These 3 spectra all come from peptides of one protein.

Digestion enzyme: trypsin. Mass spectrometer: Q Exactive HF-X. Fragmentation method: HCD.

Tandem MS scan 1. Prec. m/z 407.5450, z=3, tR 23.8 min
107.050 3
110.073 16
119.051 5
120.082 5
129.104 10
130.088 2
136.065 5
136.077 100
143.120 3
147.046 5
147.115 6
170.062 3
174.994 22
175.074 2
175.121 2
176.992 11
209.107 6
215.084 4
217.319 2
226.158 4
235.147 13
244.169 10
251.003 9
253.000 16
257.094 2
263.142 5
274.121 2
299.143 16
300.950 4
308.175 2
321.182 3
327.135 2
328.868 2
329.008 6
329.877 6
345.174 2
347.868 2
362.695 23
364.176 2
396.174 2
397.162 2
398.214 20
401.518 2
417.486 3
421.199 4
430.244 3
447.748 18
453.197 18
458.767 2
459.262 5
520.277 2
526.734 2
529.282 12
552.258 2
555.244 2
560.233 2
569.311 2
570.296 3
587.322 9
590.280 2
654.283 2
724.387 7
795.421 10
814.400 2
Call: YYVAHQTNPK, almost certain, 99%
Interpreted peaks: y1 at 147.115, y2 at 244.169, y4 at 459.262, y5 at 587.322, y6 at 724.387, y6^2+ at 362.695, y7 at 795.421, y7^2+ at 398.214, y8^2+ at 447.748, y9^2+ at 529.282, b2 at 327.135, y1-H2O at 129.104, y1-NH3 at 130.088, y2-H2O at 226.158, y5-H2O at 569.311, y5-NH3 at 570.296, y9-H2O^2+ at 520.277, a2 at 299.143, internal AH at 209.107, internal YV-CO at 235.147, internal YV at 263.142, internal VAH at 308.175, imm. H at 110.073, imm. Y at 136.077

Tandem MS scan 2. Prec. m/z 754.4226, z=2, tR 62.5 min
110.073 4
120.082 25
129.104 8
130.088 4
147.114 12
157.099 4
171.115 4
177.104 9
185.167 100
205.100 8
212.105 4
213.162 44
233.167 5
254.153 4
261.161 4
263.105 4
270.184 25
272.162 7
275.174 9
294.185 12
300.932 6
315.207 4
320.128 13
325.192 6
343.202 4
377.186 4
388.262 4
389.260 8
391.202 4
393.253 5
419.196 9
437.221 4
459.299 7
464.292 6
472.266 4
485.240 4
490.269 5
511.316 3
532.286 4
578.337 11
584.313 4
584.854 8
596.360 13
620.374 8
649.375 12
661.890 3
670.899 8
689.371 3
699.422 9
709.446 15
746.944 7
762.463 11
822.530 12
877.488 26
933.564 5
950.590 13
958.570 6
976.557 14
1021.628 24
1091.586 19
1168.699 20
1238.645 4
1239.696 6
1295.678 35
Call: IVGFDVDLANAVFK, almost certain, 99%
Interpreted peaks: y1 at 147.114, y2 at 294.185, y3 at 393.253, y4 at 464.292, y5 at 578.337, y6 at 649.375, y7 at 762.463, y8 at 877.488, y9 at 976.557, y10 at 1091.586, y11 at 1238.645, y12 at 1295.678, b2 at 213.162, b3 at 270.184, b5 at 532.286, y1-H2O at 129.104, y1-NH3 at 130.088, y13-NH3^2+ at 689.371, a2 at 185.167, internal VG at 157.099, internal AV at 171.115, internal GF-CO at 177.104, internal GF at 205.100, internal FD at 263.105, internal GFD at 320.128, internal VGFD at 419.196, imm. F at 120.082

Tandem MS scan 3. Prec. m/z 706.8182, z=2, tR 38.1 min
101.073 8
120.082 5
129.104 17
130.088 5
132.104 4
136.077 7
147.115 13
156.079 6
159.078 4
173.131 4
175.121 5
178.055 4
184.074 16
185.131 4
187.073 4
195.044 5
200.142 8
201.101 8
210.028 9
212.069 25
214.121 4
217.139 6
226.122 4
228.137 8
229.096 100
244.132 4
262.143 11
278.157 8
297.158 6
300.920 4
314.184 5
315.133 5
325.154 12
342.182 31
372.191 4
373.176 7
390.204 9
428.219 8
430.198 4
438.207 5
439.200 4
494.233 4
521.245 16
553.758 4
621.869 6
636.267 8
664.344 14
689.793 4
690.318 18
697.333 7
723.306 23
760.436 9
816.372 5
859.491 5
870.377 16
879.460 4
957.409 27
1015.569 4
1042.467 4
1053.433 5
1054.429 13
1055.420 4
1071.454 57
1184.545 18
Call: NNINSFSDMQDK, almost certain, 99%
Interpreted peaks: y1 at 147.115, y2 at 262.143, y3 at 390.204, y4 at 521.245, y5 at 636.267, y6 at 723.306, y7 at 870.377, y8 at 957.409, y9 at 1071.454, y10 at 1184.545, b2 at 229.096, b3 at 342.182, y1-H2O at 129.104, y1-NH3 at 130.088, y2-H2O at 244.132, y3-H2O at 372.191, y3-NH3 at 373.176, y9-H2O at 1053.433, y9-NH3 at 1054.429, b2-NH3 at 212.069, b3-NH3 at 325.154, b4-NH3 at 439.200, a2 at 201.101, a3 at 314.184, internal NI-CO at 200.142, internal NI at 228.137, imm. Q at 101.073, imm. F at 120.082

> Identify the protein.
Amino acid ABC transporter substrate-binding protein (KII88_03195, A0AB35FXZ8, Leuconostoc gelidum).

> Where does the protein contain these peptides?
IVGFDVDLANAVFK (78-91), NNINSFSDMQDK (152-163), YYVAHQTNPK (223-232).

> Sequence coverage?
36 of 284 residues (13%).